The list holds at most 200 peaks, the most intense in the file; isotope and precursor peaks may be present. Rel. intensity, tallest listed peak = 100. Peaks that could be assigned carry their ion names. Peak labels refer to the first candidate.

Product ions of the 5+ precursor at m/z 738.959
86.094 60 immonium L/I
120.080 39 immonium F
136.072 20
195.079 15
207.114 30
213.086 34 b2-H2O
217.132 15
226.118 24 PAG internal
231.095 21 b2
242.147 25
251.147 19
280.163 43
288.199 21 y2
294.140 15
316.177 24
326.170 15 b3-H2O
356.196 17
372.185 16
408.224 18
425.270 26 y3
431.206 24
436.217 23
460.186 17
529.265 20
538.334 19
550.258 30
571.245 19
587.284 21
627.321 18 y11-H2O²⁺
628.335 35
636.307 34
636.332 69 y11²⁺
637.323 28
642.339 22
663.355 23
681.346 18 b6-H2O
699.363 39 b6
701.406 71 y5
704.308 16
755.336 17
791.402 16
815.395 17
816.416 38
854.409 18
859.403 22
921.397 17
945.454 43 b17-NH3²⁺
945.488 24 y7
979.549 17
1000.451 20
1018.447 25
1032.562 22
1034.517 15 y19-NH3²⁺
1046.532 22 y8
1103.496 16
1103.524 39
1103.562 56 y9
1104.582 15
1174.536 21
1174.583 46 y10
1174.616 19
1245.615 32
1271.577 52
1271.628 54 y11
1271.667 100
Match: (ac)-STIQNLQSFDPFADATKGDDLLPAGTEDYIHIR (fairly high, 90%)
Modifications: acetylation on the N-terminus
Share of listed intensity explained: 39%
Bonds covered: 10 of 32
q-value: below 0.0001
Protein's organism: Homo sapiens
Residues the ladder does not order: S1-T2, I3-L6, Q7-L22, E27-D28, Y29-I30, I32-R33

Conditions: Taxonomy: Homo sapiens. Recorded for this sample: material: induced pluripotent stem cells; strain: 32R1-P32. The sample was digested using trypsin. Note that the instrument was TripleTOF 5600.